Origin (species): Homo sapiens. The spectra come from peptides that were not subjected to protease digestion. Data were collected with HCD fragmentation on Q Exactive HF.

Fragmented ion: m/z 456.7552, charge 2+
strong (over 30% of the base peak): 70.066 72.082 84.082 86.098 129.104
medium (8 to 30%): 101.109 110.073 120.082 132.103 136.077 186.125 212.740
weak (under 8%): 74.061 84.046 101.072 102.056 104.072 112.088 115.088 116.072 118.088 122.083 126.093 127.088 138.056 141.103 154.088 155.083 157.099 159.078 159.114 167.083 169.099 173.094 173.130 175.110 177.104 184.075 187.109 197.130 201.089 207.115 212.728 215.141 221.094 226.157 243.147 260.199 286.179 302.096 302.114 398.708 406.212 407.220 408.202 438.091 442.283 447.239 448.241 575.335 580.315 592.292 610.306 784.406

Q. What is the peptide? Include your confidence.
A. KGFGGKYGV - secure

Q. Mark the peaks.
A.
| m/z | ion |
|---|---|
| 84.082 | imm(K-NH3) |
| 72.082 | imm(V) |
| 120.082 | imm(F) |
| 136.077 | imm(Y) |
| 186.125 | b2 |
| 101.109 | a1 |
| 580.315 | y6 |
| 169.099 | b2-NH3 |
| 784.406 | y8 |
| 118.088 | y1 |
| 243.147 | GGK internal |
| 175.110 | y2 |
| 448.241 | precursor-NH3++ |
| 447.239 | b5 |
| 575.335 | b6 |
| 157.099 | y2-H2O |
| 406.212 | GGKY internal |

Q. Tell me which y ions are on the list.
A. y1, y2, y6 and y8.

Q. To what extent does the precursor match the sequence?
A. Expected m/z 456.7505; deviation +10.2 ppm.

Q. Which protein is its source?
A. Hematopoietic lineage cell-specific protein (HCLS1, P14317), residues 118 to 126 (shared; other genes: 1).